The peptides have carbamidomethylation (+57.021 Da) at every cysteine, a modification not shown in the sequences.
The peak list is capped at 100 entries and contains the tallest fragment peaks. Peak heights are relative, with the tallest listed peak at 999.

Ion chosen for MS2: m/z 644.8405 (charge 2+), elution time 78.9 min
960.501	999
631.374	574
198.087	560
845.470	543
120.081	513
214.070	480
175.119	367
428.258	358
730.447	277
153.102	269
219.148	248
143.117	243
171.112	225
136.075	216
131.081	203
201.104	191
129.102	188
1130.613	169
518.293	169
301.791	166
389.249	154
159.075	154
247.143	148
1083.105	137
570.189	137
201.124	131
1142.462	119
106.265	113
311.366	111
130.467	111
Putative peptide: GTGLDDVLETIR
Match probability: 0.99
PTMs: none; Calculated mass: 1287.6670 Da; Source protein: Phakinin (Bfsp2, Q6NVD9); Location: 266-277; Observed mass: 1287.666 Da; Order taken from the database: G1-T2, G3-L4, T10-I11
Fragment ions: y8 at 960.501, y5 at 631.374, b3-H2O at 198.087, y7 at 845.470, y1 at 175.119, y6 at 730.447, GL-CO internal at 143.117, GL internal at 171.112, a2 at 131.081, y10 at 1130.613, y4 at 518.293, y3 at 389.249, b2 at 159.075

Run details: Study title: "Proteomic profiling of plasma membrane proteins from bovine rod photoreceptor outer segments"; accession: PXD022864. Organisms in this study: Bos taurus and Mus musculus. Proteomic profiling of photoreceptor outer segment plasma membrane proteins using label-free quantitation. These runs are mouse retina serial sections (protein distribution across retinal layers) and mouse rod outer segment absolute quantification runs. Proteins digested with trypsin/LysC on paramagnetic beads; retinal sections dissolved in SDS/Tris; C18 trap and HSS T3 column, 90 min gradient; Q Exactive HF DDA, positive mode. Sample details: material: retina serial section; section number: 2. Digest: trypsin. Fragment spectra were generated by HCD and measured on Q Exactive HF.